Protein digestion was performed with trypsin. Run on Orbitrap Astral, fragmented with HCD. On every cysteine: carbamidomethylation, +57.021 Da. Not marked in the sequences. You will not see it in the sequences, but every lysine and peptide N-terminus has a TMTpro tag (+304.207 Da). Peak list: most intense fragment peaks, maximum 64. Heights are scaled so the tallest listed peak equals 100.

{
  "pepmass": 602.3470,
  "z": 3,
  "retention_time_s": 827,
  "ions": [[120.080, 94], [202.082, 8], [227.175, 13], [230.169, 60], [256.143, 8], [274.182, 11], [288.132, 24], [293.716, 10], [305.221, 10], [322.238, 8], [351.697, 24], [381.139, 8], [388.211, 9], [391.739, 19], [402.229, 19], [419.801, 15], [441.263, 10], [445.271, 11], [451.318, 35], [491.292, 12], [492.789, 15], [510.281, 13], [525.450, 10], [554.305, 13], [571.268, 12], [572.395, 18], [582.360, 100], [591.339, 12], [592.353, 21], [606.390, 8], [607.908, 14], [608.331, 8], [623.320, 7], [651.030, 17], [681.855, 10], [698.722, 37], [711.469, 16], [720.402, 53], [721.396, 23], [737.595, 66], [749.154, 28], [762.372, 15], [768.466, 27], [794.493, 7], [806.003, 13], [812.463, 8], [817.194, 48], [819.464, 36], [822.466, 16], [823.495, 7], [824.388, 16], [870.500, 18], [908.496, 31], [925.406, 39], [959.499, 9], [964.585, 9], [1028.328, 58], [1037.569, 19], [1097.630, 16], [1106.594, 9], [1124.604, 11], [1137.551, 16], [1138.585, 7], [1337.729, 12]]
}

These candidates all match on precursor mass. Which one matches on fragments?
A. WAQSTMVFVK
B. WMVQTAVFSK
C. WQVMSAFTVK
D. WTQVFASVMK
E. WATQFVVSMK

Chosen: D (WTQVFASVMK).

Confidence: 99%
Matched peaks: y2 (582.360); Imm-F (120.080); b3 (720.402); b4 (819.464); y1 (451.318); y4 (768.466); b2 (592.353); b6 (1037.569); y5-NH3 (822.466); b1 (491.292); b7 (1124.604); b7-H2O (1106.594)